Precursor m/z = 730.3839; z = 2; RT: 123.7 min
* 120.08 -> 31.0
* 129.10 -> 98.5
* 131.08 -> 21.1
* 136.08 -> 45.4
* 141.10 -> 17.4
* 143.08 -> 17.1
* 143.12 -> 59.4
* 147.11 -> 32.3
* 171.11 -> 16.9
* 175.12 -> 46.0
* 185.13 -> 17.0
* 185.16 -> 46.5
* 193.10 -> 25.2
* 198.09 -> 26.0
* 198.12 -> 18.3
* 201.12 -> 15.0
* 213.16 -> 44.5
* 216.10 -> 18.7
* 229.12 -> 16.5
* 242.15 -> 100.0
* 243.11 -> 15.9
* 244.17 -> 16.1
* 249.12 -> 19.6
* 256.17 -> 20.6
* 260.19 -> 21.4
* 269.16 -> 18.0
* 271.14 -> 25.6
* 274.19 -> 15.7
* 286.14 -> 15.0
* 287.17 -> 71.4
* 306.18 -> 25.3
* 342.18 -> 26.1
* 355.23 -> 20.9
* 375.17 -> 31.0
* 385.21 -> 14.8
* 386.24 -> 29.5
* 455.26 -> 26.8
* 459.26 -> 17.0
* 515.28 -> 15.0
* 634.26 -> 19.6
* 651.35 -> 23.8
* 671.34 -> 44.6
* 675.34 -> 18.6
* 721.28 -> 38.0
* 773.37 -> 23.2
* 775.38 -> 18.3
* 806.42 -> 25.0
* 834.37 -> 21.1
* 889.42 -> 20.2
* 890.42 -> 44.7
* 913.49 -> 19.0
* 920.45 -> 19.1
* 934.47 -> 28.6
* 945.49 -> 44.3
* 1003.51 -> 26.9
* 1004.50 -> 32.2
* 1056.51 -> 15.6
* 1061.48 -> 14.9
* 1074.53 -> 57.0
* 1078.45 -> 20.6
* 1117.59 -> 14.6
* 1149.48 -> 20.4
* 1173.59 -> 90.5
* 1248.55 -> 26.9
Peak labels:
147.11  y1
260.19  y2
775.38  y7
945.49  y9
1074.53  y10
1173.59  y11
651.35  y12(2+)
287.17  b2
386.24  b3
515.28  b4
129.10  y1-H2O
1056.51  y10-H2O
269.16  b2-H2O
131.08  a1
286.14  int(VEG)
Likeliest peptide: [+57.0215]-TKVEGIDDADVLK
Confidence: moderate
Close rivals: TK[+57.0215]VEGIDDADVLK (very low)
Precursor neutral mass: 1458.753 Da

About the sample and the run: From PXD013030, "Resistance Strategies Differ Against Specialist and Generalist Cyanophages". Recorded for this sample: organism: Synechococcus; treatment: cyanophage infection. Digestion was done with trypsin. The fragmentation method was HCD, and the measurements were made on Q Exactive.